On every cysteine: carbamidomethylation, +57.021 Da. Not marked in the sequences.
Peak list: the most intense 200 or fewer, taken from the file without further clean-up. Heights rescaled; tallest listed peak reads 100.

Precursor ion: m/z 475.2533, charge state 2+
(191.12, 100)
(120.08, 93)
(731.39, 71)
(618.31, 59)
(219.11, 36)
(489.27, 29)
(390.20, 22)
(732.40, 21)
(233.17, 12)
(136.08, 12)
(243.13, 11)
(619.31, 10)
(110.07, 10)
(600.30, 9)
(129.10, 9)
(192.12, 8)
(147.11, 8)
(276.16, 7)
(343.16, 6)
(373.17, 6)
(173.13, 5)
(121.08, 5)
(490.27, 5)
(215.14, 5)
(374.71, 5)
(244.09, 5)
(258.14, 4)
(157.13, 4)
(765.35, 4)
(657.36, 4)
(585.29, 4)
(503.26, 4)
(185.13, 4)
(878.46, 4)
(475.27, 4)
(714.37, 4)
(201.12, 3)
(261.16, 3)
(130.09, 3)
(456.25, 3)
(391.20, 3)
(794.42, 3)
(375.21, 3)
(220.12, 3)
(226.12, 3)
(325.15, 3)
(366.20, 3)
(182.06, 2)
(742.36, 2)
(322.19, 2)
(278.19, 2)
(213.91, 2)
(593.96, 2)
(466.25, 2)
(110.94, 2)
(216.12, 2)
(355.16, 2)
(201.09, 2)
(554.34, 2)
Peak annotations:
- y1, 147.11
- y2, 276.16
- y3, 390.20
- y4, 489.27
- y5, 618.31
- y6, 731.39
- y6²⁺, 366.20
- y7, 878.46
- b2, 219.11
- y1-H2O, 129.10
- y1-NH3, 130.09
- y2-H2O, 258.14
- y3-NH3, 373.17
- y5-H2O, 600.30
- y6-NH3, 714.37
- a2, 191.12
- prec-H2O²⁺, 466.25
- int(IE-CO), 215.14
- int(FI-CO), 233.17
- int(IE), 243.13
- int(NE), 244.09
- int(FI), 261.16
- int(EVN-H2O), 325.15
- int(EVN), 343.16
- int(IEVN), 456.25
- imm. F, 120.08
- imm. F M+1, 121.08
- a2 M+1, 192.12
- b2 M+1, 220.12
- y3 M+1, 391.20
- y4 M+1, 490.27
- y5 M+1, 619.31
- y6 M+1, 732.40
Sequence: AFIEVNEK, very high
Mods: none; Elemental formula: C43H68N10O14; Calculated monoisotopic mass: 948.4916 Da; Precursor error: +0.4 ppm; Source protein: Serpin domain-containing protein (RvY_14815-1, A0A1D1VSK1); Protein's organism: Ramazzottius varieornatus

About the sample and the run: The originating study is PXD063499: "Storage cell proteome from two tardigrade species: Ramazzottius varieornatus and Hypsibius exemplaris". Organisms in this study: Ramazzottius varieornatus and Hypsibius exemplaris. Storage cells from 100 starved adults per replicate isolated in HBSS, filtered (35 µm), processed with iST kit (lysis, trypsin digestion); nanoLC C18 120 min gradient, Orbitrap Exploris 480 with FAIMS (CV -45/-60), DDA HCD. The sample: material: storage cells; treatment: starved 48 h. Proteolytic enzyme: trypsin. For these measurements the instrument was Orbitrap Exploris 480 and fragmentation was done by HCD.